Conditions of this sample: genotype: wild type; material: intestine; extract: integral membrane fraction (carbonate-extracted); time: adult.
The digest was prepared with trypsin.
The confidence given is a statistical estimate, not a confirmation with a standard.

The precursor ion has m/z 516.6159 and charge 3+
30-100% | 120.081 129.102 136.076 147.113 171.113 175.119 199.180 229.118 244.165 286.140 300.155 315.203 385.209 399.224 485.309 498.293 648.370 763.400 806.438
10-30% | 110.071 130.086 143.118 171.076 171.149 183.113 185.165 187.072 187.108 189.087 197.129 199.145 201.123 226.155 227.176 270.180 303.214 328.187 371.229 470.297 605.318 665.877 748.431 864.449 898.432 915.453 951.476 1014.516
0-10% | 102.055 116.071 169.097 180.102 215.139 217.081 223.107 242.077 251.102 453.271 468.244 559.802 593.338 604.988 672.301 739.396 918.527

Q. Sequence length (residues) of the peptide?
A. A total of 15 residues.

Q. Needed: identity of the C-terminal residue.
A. Lysine (K).

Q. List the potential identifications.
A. LDAVVVSTDYGLAPK 0.99

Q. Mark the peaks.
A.
| m/z | ion |
|---|---|
| 129.102 | y1-H2O |
| 130.086 | y1-NH3 |
| 136.076 | immonium Y |
| 143.118 | internal-AV-CO |
| 147.113 | y1 |
| 169.097 | internal-AP |
| 171.076 | internal-ST-H2O |
| 171.113 | internal-AV |
| 171.149 | internal-VV-CO |
| 187.072 | internal-DA |
| 187.108 | internal-VS |
| 189.087 | internal-ST |
| 199.145 | internal-VV |
| 201.123 | a2 |
| 217.081 | internal-TD |
| 226.155 | y2-H2O |
| 229.118 | b2 |
| 244.165 | y2 |
| 270.180 | internal-AVV |
| 286.140 | internal-DAV |
| 300.155 | b3 |
| 315.203 | y3 |
| 371.229 | a4 |
| 385.209 | internal-DAVV |
| 399.224 | b4 |
| 470.297 | a5 |
| 485.309 | y5 |
| 498.293 | b5 |
| 648.370 | y6 |
| 763.400 | y7 |
| 864.449 | y8 |
| 951.476 | y9 |

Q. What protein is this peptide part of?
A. Arylacetamide deacetylase (Aadac, Q99PG0), residues 135 to 149.

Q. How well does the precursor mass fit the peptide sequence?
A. Compared with the calculated m/z (516.6154), the error amounts to +1.0 ppm.

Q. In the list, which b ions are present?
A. b2, b3, b4 and b5.